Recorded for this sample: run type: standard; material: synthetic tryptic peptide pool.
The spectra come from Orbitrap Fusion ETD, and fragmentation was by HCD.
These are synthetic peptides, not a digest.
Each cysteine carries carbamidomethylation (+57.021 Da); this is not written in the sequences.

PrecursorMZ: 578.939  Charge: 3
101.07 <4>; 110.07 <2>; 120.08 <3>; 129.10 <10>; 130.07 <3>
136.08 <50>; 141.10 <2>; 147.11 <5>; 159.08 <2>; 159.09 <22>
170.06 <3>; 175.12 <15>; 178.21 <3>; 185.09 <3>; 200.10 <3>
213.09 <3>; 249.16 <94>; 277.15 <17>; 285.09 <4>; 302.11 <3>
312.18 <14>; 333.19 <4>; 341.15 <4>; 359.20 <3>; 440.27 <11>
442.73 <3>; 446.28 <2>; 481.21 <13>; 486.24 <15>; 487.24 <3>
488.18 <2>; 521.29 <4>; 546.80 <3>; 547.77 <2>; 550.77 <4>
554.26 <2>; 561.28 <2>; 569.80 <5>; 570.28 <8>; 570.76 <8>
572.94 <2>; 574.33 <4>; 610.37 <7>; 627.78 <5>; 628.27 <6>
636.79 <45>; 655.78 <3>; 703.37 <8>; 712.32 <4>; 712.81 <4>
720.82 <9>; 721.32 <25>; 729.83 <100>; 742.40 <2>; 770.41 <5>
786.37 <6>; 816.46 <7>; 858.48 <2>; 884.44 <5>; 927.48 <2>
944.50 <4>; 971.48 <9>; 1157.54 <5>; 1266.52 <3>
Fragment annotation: y1 (175.12) | y2 (312.18) | y3 (440.27) | y5 (610.37) | y6 (770.41) | y7 (884.44) | y7^2 (442.73) | y8 (971.48) | y8^2 (486.24) | y9^2 (550.77) | y10 (1157.54) | y11^2 (636.79) | y12^2 (729.83) | y13^2 (786.37) | b2 (277.15) | b12^2 (712.32) | y10-17^2 (570.76) | y11-18^2 (627.78) | y11-17^2 (628.27) | y12-18^2 (720.82) | y12-17^2 (721.32) | a2 (249.16) | p-18^3 (572.94) | WD internal (302.11) | WDGE internal (488.18) | H immonium (110.07) | Y immonium (136.08) | W immonium (159.09) | b12^2+i (712.81)
Sequence: YIWDGESNCGIKHR, probability 99%
PTMs: only the fixed ones; Elemental formula: C75H111N23O23S; Calculated mass: 1733.7944 Da; Bonds covered: 12 of 13; Residues the ladder does not order: G10-I11